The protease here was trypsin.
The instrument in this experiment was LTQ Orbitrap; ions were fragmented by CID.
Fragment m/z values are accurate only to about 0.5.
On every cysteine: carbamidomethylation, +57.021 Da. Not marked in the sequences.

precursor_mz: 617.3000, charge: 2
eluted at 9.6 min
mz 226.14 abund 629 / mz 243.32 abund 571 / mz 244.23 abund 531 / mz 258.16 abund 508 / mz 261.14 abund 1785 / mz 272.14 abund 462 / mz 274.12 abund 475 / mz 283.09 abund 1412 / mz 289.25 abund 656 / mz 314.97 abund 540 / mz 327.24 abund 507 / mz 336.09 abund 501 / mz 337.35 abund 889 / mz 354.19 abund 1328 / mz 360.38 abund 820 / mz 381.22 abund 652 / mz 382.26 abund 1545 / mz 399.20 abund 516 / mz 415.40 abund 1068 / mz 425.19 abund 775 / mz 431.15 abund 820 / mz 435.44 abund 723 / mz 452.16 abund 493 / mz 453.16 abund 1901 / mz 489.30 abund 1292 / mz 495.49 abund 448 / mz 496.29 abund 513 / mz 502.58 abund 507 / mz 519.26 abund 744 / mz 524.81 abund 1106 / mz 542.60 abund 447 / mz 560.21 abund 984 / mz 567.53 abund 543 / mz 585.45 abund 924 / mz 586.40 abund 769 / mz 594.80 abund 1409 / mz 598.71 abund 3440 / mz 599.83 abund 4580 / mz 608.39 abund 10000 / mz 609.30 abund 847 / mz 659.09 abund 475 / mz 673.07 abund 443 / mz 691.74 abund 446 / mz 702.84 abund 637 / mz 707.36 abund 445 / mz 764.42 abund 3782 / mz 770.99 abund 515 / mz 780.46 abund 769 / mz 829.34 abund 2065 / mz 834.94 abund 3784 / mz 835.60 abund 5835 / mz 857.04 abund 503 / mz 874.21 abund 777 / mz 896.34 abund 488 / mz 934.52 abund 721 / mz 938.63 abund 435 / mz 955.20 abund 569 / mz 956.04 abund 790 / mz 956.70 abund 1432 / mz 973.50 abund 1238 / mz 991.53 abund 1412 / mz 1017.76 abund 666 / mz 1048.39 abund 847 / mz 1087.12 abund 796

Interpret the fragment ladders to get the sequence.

Neutral mass 1232.585 Da (precursor m/z 617.3000, 2+).

y series, C-terminal end first, starting from the mass of water plus a proton (19.018):
y2 261.14: +242.12 = possibly E + L/I, or K/Q + N
y3 360.38: +99.24 = V
y4 431.15: +70.77 = A
y5 560.21: +129.06 = E
y6 707.36: +147.15 = maybe F, or M(+15.99)
y7 764.42: +57.06 = G
y8 835.60: +71.18 = A
y9 934.52: +98.92 = V
y10 991.53: +57.01 = G
y11 1048.39: +56.86 = G
Delta (MH+ - last y): 185.20 = possibly A + N, or G + K/Q

From the N-terminus, the b series, with one proton (1.007) as its origin:
b 399.20: +398.19 = an unassigned stretch
b 973.50: +574.30 = an unassigned stretch
The last b ion falls 242.08 short of MH+ minus water, which corresponds to possibly E + L/I, or K/Q + N

Combined: [185.20 Da]GGVAG[147.15 Da]EAV[242.12 Da]. These steps give only the mass of each gap.

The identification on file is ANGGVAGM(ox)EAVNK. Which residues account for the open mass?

185.20: AN, 185.080 by calculation
147.15: M(ox), 147.035 by calculation
242.12: NK, 242.138 by calculation
The whole peptide comes to 1232.582 Da, against 1232.585 measured.

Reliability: 99%
Matched peaks:
- b3-NH3, 226.14
- y2, 261.14
- a4, 272.14
- b4-NH3, 283.09
- y6^2, 354.19
- y3, 360.38
- b5-H2O, 381.22
- b5-NH3, 382.26
- b5, 399.20
- y4, 431.15
- b6-H2O, 452.16
- b6-NH3, 453.16
- y10^2, 496.29
- y11^2, 524.81
- y5, 560.21
- prec-H2O^2, 608.39
- y6, 707.36
- y7, 764.42
- y8, 835.60
- y9, 934.52
- b11, 973.50
- y10, 991.53
- y11, 1048.39